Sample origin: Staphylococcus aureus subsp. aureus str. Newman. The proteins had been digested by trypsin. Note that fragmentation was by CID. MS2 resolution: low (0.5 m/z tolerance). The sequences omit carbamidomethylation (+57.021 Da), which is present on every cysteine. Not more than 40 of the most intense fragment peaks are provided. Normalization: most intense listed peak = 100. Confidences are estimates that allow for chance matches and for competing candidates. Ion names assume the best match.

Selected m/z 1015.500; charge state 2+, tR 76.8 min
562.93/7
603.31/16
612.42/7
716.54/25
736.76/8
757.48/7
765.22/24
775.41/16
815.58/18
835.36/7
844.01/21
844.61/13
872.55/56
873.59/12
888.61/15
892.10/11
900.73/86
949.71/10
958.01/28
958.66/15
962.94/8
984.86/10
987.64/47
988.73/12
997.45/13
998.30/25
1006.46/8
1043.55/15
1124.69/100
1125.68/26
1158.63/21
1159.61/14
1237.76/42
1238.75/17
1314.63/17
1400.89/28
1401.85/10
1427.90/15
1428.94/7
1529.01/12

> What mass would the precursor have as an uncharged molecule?
Result 2028.985 Da; calc: (m/z − 1.00728) × 2.

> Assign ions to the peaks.
  603.31 y5+
  716.54 y6+
  815.58 y7+
  872.55 y8+
  987.64 y9+
  1124.69 y10+
  562.93 y10++
  1237.76 y11+
  1400.89 y12+
  736.76 y13++
  1529.01 y14+
  765.22 y14++
  844.01 y16++
  900.73 y17++
  958.01 y18++
  1043.55 b10+
  1158.63 b11+
  1314.63 b13+
  1427.90 b14+
  612.42 b7-H2O+
  775.41 b8-H2O+
  888.61 b9-H2O+
  1006.46 prec-H2O++
  873.59 y8+ isotope
  988.73 y9+ isotope
  1125.68 y10+ isotope
  1159.61 b11+ isotope
  1238.75 y11+ isotope
  1401.85 y12+ isotope
  1428.94 b14+ isotope

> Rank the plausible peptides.
DDIGTGAYIHDGVIQQATR
Probability correct: 99%
Alternatives: none close

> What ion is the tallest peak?
mz=1124.69; ion=y10+; description=the last 10 residues (HDGVIQQATR), charge 1+